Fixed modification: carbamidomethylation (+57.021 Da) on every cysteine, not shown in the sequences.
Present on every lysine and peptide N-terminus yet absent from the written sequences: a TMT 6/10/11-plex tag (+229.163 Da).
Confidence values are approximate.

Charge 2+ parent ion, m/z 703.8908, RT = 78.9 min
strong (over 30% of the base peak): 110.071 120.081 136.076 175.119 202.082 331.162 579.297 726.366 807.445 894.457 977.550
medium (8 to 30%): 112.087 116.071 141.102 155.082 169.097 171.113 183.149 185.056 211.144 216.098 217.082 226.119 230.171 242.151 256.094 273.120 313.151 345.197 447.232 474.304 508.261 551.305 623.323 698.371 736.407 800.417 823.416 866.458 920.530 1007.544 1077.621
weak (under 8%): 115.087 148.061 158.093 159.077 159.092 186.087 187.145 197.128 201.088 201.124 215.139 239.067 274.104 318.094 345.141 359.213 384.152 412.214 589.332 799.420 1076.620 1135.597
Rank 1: ETYLALGVPGAS
Certainty: almost certain
Mods: only the fixed ones
Elemental formula: C61[13C]4H104N13[15N]O20
Precursor error: +1.0 ppm
Matched intensity: 29%
Observed mass: 1405.767 Da
Specificity: one end was not made by the enzyme
Order not shown by the fragments: T2-Y3, P9-S12
Ions assigned: 136.08 -> imm Y; 331.16 -> y4; 977.55 -> b7; 807.45 -> b5; 230.17 -> intact tag; 216.10 -> y3-18; 313.15 -> y4-18; 736.41 -> b4; 226.12 -> int PGA; 920.53 -> b6; 623.32 -> b3; 242.15 -> int ALG; 159.08 -> y2-18; 1076.62 -> b8; 359.21 -> b1

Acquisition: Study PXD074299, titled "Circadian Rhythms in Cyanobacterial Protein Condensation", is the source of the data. Material from Synechococcus elongatus PCC 7942 = FACHB-805 was analysed. Sample details: strain: PCC 7942; time: dawn; extract: insoluble pellet fraction. Proteins were digested with trypsin. Note that the data were acquired on Orbitrap Fusion Lumos with HCD fragmentation.